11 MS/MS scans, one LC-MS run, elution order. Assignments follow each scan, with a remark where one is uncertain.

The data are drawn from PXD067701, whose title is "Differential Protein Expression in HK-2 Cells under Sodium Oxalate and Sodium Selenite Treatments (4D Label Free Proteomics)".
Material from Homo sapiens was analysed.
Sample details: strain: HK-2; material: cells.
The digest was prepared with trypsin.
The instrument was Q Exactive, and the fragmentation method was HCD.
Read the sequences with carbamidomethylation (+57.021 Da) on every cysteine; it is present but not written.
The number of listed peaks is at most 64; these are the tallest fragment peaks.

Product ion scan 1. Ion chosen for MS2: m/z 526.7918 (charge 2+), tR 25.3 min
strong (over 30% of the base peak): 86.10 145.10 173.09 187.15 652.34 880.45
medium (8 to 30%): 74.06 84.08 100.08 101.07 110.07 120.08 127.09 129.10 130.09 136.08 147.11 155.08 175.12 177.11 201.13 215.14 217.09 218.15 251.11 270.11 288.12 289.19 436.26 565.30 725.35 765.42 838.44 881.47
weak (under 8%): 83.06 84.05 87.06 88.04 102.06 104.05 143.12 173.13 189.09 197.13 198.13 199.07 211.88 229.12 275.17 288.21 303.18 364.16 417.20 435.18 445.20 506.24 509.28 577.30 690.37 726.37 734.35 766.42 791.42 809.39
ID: TIISESFQK
Confidence in the match: likely
Ion assignments:
m/z 147.11: y1
m/z 275.17: y2
m/z 509.28: y4
m/z 725.35: y6
m/z 838.44: y7
m/z 215.14: b2
m/z 129.10: y1-18
m/z 130.09: y1-17
m/z 197.13: b2-18
m/z 74.06: a1
m/z 187.15: a2
m/z 364.16: ESF internal
m/z 84.05: immonium E-18
m/z 84.08: immonium K-17
m/z 86.10: immonium L/I
m/z 101.07: immonium Q
m/z 102.06: immonium E
m/z 120.08: immonium F

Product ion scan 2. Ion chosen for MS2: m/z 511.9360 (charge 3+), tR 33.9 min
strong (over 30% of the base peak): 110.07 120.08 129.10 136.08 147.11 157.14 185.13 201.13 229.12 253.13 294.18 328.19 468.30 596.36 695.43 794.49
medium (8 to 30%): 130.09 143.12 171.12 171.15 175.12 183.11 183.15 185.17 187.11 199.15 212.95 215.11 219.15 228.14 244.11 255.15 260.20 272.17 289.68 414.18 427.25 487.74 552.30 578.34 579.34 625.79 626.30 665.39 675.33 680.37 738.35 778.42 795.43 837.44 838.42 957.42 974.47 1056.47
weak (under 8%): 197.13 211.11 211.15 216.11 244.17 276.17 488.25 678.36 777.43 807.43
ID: ALVFEHVNNTDFK
Confidence in the match: confident
Calculated mass: 1532.7623 Da; Precursor error: +15.5 ppm; Bonds covered: 7 of 12
Ion assignments:
m/z 147.11: y1
m/z 294.18: y2
m/z 738.35: y6
m/z 974.47: y8
m/z 487.74: y8^2
m/z 625.79: y10^2
m/z 675.33: y11^2
m/z 488.25: y12^3
m/z 185.13: b2
m/z 129.10: y1-18
m/z 130.09: y1-17
m/z 778.42: b7-18
m/z 157.14: a2
m/z 414.18: FEH internal
m/z 110.07: immonium H
m/z 120.08: immonium F

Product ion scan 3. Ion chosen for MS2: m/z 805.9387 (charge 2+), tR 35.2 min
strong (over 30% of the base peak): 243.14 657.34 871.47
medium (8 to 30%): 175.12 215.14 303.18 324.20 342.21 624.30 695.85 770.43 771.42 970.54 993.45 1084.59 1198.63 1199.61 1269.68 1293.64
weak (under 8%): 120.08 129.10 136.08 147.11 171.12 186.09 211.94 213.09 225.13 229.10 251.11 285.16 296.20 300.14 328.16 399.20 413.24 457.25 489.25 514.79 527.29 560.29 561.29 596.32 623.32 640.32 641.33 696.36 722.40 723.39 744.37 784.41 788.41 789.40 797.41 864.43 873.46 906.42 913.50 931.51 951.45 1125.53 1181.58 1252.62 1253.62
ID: ELVANNVTLPAGEQR
Confidence in the match: confident
Calculated mass: 1609.8424 Da; Precursor error: +12.7 ppm; Bonds covered: 12 of 14
Ion assignments:
m/z 175.12: y1
m/z 303.18: y2
m/z 489.25: y4
m/z 560.29: y5
m/z 657.34: y6
m/z 770.43: y7
m/z 871.47: y8
m/z 970.54: y9
m/z 1084.59: y10
m/z 1198.63: y11
m/z 1269.68: y12
m/z 243.14: b2
m/z 342.21: b3
m/z 413.24: b4
m/z 527.29: b5
m/z 641.33: b6
m/z 640.32: y6-17
m/z 225.13: b2-18
m/z 324.20: b3-18
m/z 623.32: b6-18
m/z 624.30: b6-17
m/z 722.40: b7-18
m/z 215.14: a2
m/z 171.12: VA internal
m/z 186.09: AN internal
m/z 229.10: NN internal
m/z 285.16: VAN internal
m/z 328.16: NNV internal
m/z 399.20: VANN internal

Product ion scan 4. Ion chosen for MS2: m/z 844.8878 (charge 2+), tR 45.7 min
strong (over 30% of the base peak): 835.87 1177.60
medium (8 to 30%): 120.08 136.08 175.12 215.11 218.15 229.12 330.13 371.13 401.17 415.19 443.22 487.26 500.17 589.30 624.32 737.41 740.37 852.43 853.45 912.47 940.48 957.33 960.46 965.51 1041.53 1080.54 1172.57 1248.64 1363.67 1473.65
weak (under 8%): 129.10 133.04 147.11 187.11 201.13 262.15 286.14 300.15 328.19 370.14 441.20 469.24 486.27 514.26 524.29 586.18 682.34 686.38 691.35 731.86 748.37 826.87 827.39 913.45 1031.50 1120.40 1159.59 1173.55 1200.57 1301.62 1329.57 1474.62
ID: QSGDEMTSLSEYVSR
Confidence in the match: confident
Calculated mass: 1687.7359 Da; Precursor error: +14.9 ppm; Bonds covered: 9 of 14
Ion assignments:
m/z 175.12: y1
m/z 262.15: y2
m/z 524.29: y4
m/z 740.37: y6
m/z 853.45: y7
m/z 940.48: y8
m/z 1041.53: y9
m/z 1172.57: y10
m/z 1301.62: y11
m/z 370.14: b4-18
m/z 371.13: b4-17
m/z 500.17: b5-17
m/z 835.87: parent-18^2
m/z 136.08: immonium Y

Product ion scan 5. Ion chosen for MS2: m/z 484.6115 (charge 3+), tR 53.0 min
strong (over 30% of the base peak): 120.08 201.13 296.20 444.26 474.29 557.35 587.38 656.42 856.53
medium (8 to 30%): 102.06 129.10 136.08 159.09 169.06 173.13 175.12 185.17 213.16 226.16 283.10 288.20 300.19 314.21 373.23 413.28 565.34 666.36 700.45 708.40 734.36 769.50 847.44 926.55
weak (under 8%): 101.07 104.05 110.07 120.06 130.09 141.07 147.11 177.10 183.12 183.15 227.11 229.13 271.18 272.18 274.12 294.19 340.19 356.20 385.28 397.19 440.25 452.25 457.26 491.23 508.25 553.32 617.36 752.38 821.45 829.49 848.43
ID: EGNPKPEIIWLR
Confidence in the match: confident
Calculated mass: 1450.7932 Da; Precursor error: +13.4 ppm; Bonds covered: 7 of 11
Ion assignments:
m/z 175.12: y1
m/z 288.20: y2
m/z 474.29: y3
m/z 587.38: y4
m/z 294.19: y4^2
m/z 700.45: y5
m/z 829.49: y6
m/z 926.55: y7
m/z 271.18: y2-17
m/z 457.26: y3-17
m/z 229.13: y3-17^2
m/z 169.06: b2-18
m/z 283.10: b3-18
m/z 508.25: b5-18
m/z 734.36: b7-18
m/z 847.44: b8-18
m/z 848.43: b8-17
m/z 102.06: a1
m/z 340.19: PEI internal
m/z 452.25: PKPE internal
m/z 565.34: PKPEI internal
m/z 159.09: immonium W

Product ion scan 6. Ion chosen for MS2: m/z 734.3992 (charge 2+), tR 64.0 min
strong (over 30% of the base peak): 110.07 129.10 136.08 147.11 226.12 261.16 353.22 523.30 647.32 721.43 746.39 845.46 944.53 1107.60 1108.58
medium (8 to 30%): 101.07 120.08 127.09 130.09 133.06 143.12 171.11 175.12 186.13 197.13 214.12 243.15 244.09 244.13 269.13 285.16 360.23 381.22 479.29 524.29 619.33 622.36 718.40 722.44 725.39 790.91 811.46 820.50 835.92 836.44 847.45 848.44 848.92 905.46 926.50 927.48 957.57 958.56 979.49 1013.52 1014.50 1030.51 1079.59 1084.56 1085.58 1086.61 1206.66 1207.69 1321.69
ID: GINVASDWSIHLR
Confidence in the match: probable
Calculated mass: 1466.7630 Da; Precursor error: +14.2 ppm; Bonds covered: 7 of 12
Ion assignments:
m/z 175.12: y1
m/z 811.46: y6
m/z 926.50: y7
m/z 1013.52: y8
m/z 1084.56: y9
m/z 171.11: b2
m/z 285.16: b3
m/z 524.29: b6-18
m/z 143.12: a2
m/z 725.39: parent-18^2
m/z 110.07: immonium H

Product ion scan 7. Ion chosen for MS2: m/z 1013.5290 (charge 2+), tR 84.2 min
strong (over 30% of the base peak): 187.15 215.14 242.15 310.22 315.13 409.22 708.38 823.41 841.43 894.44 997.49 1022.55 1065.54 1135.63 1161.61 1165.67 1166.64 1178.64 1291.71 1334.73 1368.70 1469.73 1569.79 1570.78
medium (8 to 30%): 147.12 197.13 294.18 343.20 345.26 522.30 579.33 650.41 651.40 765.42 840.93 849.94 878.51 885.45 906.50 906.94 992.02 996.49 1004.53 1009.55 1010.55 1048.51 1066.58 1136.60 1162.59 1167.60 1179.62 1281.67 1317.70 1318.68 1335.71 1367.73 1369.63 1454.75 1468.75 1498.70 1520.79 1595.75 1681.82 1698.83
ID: unassigned

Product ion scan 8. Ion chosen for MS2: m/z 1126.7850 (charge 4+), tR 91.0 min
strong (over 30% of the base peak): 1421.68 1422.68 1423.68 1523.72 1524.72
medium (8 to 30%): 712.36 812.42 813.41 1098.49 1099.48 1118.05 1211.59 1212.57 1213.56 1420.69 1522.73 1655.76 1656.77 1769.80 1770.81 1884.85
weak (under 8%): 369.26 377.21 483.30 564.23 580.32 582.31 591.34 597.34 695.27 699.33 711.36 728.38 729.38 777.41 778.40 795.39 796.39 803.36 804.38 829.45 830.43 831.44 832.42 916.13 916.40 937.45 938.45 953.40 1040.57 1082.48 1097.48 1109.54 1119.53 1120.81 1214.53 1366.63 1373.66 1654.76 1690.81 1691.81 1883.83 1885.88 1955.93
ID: no peptide assigned

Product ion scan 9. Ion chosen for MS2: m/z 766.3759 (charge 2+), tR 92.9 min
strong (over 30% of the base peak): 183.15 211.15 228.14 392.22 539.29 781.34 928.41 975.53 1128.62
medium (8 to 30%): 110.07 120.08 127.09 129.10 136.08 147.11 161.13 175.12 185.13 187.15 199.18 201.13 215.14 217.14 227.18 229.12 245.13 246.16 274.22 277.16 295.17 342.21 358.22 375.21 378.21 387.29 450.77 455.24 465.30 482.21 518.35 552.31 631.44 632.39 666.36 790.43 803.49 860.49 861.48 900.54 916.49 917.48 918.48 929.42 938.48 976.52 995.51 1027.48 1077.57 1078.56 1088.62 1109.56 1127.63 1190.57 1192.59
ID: EVLYVFPSDFCR
Confidence in the match: confident
Calculated mass: 1530.7177 Da; Precursor error: +12.8 ppm; Bonds covered: 5 of 11
Ion assignments:
m/z 175.12: y1
m/z 781.34: y6
m/z 928.41: y7
m/z 1027.48: y8
m/z 229.12: b2
m/z 917.48: b8-18
m/z 201.13: a2
m/z 120.08: immonium F
m/z 136.08: immonium Y
m/z 918.48: b8-18+i

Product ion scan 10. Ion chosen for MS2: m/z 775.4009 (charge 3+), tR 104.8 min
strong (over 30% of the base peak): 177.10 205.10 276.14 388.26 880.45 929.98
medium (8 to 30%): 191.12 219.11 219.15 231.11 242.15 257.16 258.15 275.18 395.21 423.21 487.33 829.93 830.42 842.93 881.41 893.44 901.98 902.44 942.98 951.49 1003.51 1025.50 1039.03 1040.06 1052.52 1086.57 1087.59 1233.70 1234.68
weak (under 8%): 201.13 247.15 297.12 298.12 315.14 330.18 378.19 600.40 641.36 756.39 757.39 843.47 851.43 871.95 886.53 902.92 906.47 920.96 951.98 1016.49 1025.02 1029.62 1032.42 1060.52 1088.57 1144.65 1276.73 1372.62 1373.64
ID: none found

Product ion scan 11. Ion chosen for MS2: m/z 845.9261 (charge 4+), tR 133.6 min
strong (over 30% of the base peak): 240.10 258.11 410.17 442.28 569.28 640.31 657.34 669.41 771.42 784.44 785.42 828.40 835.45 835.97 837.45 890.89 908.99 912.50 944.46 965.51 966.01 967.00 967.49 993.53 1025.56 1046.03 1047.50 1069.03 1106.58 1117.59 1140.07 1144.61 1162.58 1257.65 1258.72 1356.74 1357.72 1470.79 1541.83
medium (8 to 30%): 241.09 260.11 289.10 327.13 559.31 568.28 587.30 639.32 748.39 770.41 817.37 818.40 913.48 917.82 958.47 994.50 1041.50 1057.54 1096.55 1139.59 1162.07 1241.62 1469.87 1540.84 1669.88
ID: ETGANLAICQWGFDDEANHLLLQN[Deamidated]NLPAVR
Confidence in the match: probable
Calculated mass: 3379.6255 Da; Precursor error: +14.7 ppm; Bonds covered: 8 of 29
Ion assignments:
m/z 442.28: y4
m/z 669.41: y6
m/z 784.44: y7
m/z 912.50: y8
m/z 967.00: y17^2
m/z 1162.07: y20^2
m/z 657.34: b7
m/z 770.41: b8
m/z 958.47: y17-17^2
m/z 568.28: b6-18
m/z 639.32: b7-18
m/z 640.31: b7-17
m/z 1162.58: y20^2+i